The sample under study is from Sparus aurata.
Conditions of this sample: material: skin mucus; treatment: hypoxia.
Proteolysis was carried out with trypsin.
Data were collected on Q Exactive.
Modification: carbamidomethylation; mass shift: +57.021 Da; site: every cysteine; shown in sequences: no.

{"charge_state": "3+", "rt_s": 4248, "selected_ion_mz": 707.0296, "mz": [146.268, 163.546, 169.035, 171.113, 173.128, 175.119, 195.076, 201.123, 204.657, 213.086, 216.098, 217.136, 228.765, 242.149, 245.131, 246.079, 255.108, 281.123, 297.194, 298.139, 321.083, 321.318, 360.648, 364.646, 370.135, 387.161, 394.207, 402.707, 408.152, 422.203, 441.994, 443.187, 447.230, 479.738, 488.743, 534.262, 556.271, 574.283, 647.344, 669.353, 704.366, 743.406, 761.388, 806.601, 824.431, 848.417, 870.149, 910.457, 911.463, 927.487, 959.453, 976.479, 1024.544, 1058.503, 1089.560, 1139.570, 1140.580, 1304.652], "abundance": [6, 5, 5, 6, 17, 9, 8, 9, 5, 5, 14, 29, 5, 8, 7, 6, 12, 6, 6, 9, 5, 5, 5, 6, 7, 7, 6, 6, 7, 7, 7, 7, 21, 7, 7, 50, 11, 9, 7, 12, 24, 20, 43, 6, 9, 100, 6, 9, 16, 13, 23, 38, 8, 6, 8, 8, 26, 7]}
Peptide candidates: {"GSQTSLLQGGTLQSGGLSGSQR": 0.99}
Chemical formula: C85H147N29O34
Monoisotopic mass: 2118.0665 Da
Matched intensity: 62%
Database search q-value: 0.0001
Protein match: Desmoglein-2-like (LOC115592030, A0A671UXE2)
Position in protein: 1040-1061
Protein's organism: Sparus aurata
Order not shown by the fragments: G1-L6, L7-Q8, G9-T11, G19-Q21
Fragment assignments: y1 at 175.12; y4 at 447.23; y5 at 534.26; y6 at 647.34; y7 at 704.37; y8 at 761.39; y9 at 848.42; y10 at 976.48; y10²⁺ at 488.74; y11 at 1089.56; y14 at 1304.65; b6 at 574.28; y10-NH3 at 959.45; y10-H2O²⁺ at 479.74; b3-H2O at 255.11; b5-H2O at 443.19; b6-H2O at 556.27; b7-H2O at 669.35; b10-H2O at 911.46; internal GL at 171.11; internal SL-CO at 173.13; internal SL at 201.12; internal SQ at 216.10; internal LQ at 242.15